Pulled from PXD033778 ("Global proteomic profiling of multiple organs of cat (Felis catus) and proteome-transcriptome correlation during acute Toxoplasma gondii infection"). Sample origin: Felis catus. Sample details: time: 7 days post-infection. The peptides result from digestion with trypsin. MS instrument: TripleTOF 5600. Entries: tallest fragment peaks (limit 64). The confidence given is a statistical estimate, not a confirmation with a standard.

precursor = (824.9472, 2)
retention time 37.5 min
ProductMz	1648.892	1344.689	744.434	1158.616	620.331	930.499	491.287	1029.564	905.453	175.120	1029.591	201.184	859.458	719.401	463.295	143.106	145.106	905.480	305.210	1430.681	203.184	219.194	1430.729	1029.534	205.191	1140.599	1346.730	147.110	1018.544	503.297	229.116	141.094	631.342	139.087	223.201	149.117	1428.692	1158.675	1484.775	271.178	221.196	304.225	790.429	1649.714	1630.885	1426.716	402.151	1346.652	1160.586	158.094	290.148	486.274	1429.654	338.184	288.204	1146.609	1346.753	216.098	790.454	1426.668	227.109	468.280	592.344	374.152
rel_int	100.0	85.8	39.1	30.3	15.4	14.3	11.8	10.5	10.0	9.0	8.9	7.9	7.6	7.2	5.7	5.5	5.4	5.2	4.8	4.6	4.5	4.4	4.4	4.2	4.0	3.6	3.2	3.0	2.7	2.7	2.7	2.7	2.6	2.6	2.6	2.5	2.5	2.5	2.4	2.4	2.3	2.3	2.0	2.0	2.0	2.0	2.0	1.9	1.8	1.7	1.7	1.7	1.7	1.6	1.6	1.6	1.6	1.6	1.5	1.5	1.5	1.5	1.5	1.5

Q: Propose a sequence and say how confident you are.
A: (itraq8)-WEVADLQSQLR [99%]

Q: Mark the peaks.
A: y1-NH3 at 158.09; y1 at 175.12; QS internal at 216.10; EV internal at 229.12; y2-NH3 at 271.18; y2 at 288.20; tag ion at 305.21; a1 at 463.30; y4-NH3 at 486.27; b1 at 491.29; y4 at 503.30; a2 at 592.34; b2 at 620.33; y5 at 631.34; b3 at 719.40; y6 at 744.43; b4 at 790.43; y7 at 859.46; b5 at 905.48; y8 at 930.50; b6 at 1018.54; y9 at 1029.56; y10-H2O at 1140.60; b7 at 1146.61; y10 at 1158.62; b9-NH3 at 1344.69; precursor at 1648.89

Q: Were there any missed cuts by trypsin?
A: Missed sites: 0.